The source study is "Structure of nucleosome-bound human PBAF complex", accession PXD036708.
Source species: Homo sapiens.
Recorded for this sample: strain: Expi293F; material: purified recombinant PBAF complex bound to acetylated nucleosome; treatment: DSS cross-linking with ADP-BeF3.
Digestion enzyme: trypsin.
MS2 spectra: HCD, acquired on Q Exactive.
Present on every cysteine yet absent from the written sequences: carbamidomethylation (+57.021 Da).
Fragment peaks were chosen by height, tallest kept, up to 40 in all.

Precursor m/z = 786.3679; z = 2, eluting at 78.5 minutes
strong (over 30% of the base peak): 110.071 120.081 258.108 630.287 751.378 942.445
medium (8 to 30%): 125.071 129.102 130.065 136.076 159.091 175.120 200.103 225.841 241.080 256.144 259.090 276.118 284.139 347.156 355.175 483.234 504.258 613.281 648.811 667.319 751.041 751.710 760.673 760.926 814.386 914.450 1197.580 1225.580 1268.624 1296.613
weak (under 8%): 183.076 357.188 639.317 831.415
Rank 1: RAEFYFQPWAQE, confident
Modifications: none
Formula: C75H98N18O20
Theoretical neutral mass: 1570.7205 Da
Precursor error: +0.5 ppm
Bonds covered: 7 of 11
Source protein: SWI/SNF-related matrix-associated actin-dependent regulator of chromatin subfamily D member 1 (SMARCD1, Q96GM5)
Location: 478-489
Measured neutral mass: 1570.721 Da
Order taken from the database: R1-E3, P8-W9, Q11-E12
Peak identities: 942.445 (b7), 630.287 (y5), 120.081 (imm. F), 258.108 (y2-H2O), 136.076 (imm. Y), 814.386 (b6), 914.450 (a7), 667.319 (b5), 1296.613 (b10), 284.139 (int PW), 276.118 (y2), 259.090 (y2-NH3), 256.144 (int PW-CO), 200.103 (int AQ), 1225.580 (b9), 159.091 (imm. W), 1268.624 (a10), 648.811 (b10^2+), 1197.580 (a9), 347.156 (y3), 355.175 (int PWA), 483.234 (int QPWA), 504.258 (b4), 357.188 (b3)